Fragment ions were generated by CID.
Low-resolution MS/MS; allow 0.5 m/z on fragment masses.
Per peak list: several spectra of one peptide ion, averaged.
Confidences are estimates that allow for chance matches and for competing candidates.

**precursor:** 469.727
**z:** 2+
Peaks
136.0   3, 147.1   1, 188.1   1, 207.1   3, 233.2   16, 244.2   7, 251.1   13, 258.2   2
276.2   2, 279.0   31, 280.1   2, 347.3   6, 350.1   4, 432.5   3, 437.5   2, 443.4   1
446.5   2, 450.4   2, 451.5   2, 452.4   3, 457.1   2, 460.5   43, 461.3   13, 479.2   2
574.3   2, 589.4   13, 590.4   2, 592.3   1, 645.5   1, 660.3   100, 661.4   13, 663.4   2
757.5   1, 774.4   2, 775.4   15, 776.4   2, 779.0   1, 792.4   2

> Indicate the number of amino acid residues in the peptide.
Length: 8 residues.

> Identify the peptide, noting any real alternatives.
1. YDAELAEK: 99%

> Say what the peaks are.
347.3 is y3, 589.4 is y5, 660.3 is y6, 775.4 is y7, 279.0 is b2, 350.1 is b3, 663.4 is b6, 792.4 is b7, 258.2 is y2-H2O, 251.1 is a2, 590.4 is y5 M+1, 661.4 is y6 M+1, 776.4 is y7 M+1

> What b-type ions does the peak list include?
b2, b3, b6 and b7.

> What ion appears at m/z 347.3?
The signal at m/z 347.3 is annotated y3: the last 3 residues (AEK), charge 1+.

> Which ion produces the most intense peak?
What appears at m/z 660.3 is y6, namely the last 6 residues (AELAEK), charge 1+.